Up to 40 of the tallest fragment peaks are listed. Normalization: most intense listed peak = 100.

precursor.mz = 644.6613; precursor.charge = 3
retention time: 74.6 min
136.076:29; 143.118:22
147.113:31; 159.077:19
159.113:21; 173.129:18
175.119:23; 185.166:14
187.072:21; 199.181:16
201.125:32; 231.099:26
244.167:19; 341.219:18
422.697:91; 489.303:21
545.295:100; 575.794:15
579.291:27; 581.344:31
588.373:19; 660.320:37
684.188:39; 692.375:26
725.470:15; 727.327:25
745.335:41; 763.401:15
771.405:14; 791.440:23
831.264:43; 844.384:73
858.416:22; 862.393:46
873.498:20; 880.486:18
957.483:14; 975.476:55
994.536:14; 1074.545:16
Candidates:
* ISVGSDADLVIW(+15.99)DPDSVK (confidence 0.40)
Peak assignments:
136.076:29 [?]; 143.118:22 [?]
147.113:31 [y1]; 159.077:19 [int DA-CO]
159.113:21 [?]; 173.129:18 [a2]
175.119:23 [?]; 185.166:14 [?]
187.072:21 [int DA]; 199.181:16 [?]
201.125:32 [b2]; 231.099:26 [?]
244.167:19 [?]; 341.219:18 [?]
422.697:91 [y7-H2O²⁺]; 489.303:21 [?]
545.295:100 [y5]; 575.794:15 [?]
579.291:27 [?]; 581.344:31 [?]
588.373:19 [?]; 660.320:37 [y6]
684.188:39 [?]; 692.375:26 [?]
725.470:15 [?]; 727.327:25 [b8-H2O]
745.335:41 [b8]; 763.401:15 [?]
771.405:14 [?]; 791.440:23 [?]
831.264:43 [?]; 844.384:73 [y7-H2O]
858.416:22 [b9]; 862.393:46 [y7]
873.498:20 [?]; 880.486:18 [?]
957.483:14 [b10]; 975.476:55 [y8]
994.536:14 [?]; 1074.545:16 [y9]

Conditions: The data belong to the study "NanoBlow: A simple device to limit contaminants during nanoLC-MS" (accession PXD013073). Taxonomy: Mus musculus. Conditions of this sample: material: brain tryptic digest; dose: 100 ng peptide injected. Peptides were produced with trypsin as the protease. Peptides were fragmented with HCD and the spectra were recorded on Q Exactive.